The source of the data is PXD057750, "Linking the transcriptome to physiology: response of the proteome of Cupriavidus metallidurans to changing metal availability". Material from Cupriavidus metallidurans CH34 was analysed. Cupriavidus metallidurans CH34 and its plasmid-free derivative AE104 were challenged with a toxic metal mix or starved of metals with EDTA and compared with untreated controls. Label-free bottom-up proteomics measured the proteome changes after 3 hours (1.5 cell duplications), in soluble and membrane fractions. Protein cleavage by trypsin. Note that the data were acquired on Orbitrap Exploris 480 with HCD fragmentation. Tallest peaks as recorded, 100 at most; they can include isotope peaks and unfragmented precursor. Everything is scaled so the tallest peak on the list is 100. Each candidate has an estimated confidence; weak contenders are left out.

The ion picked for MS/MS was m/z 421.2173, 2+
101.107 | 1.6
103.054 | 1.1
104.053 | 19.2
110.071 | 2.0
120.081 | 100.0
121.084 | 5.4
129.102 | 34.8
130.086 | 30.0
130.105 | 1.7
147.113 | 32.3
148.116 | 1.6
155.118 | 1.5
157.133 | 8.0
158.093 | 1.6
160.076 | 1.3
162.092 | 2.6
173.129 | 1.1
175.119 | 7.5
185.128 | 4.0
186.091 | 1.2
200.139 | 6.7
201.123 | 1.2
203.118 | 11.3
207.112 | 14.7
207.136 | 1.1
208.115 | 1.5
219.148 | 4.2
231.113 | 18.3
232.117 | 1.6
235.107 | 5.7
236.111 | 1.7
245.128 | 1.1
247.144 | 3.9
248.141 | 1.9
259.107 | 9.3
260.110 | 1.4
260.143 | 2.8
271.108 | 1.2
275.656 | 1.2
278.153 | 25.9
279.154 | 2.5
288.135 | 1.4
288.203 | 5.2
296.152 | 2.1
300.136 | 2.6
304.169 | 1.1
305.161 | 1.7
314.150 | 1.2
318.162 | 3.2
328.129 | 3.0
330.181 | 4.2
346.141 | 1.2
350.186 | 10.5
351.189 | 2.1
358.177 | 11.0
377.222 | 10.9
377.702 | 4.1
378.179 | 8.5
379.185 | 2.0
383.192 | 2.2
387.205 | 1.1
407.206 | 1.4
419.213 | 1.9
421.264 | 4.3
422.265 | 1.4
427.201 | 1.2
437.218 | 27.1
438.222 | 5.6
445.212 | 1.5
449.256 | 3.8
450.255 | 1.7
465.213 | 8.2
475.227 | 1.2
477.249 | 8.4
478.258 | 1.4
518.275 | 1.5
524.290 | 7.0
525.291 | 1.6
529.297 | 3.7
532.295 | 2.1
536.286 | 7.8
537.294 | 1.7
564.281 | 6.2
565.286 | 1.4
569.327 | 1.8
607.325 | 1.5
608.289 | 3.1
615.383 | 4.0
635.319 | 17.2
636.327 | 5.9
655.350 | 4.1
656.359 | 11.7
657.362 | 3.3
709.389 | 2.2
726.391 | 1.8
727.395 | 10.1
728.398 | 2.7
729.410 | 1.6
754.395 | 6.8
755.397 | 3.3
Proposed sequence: SFT(-18.01)FVMK (confidence 0.90)
Modifications: dehydration on T3
Molecular formula: C41H60N8O9S
Error: -0.4 ppm
Share of listed intensity explained: 69%
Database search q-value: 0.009
Residues the ladder does not order: none
Fragment assignments: immonium K 101.107, immonium M 104.053, immonium F 120.081, immonium F isotope 121.084, y1-H2O 129.102, y1-NH3 130.086, y1-H2O isotope 130.105, y1 147.113, y1 isotope 148.116, int(FT(-18.01)-CO) 203.118, a2 207.112, a2 isotope 208.115, int(FV-CO) 219.148, int(FT(-18.01)) 231.113, int(FT(-18.01)) isotope 232.117, b2 235.107, b2 isotope 236.111, int(FV) 247.144, y2-H2O 260.143, y2 278.153, y2 isotope 279.154, b3-H2O 300.136, y5++ 304.169, int(T(-18.01)FV) 330.181, y3 377.222, y6++ 377.702, int(FT(-18.01)F) 378.179, int(FT(-18.01)F) isotope 379.185, a4 437.218, a4 isotope 438.222, b4 465.213, int(FT(-18.01)FV) 477.249, y4 524.290, y4 isotope 525.291, a5 536.286, b5 564.281, b5 isotope 565.286, y5 607.325, y6 754.395, y6 isotope 755.397